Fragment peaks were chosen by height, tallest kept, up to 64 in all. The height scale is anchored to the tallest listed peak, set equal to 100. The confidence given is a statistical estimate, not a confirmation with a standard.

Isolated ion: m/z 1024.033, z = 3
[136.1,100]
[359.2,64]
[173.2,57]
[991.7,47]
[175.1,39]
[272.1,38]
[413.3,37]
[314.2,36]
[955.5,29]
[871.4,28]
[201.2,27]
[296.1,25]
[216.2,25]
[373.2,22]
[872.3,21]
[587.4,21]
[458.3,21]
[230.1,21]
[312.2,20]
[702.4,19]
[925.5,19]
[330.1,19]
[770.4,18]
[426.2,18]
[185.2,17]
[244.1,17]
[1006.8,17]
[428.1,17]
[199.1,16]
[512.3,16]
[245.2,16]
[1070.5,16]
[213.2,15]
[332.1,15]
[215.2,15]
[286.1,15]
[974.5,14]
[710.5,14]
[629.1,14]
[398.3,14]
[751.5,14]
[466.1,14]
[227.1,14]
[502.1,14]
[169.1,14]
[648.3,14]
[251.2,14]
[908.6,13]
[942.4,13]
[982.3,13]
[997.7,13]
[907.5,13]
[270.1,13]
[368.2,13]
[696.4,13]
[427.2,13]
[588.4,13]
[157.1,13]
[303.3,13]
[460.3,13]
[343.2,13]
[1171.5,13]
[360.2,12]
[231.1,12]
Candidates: unidentified

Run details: The sample derives from Mus musculus. Spectrometer: Orbitrap Fusion Lumos. MS2 resolution: low (0.5 m/z tolerance).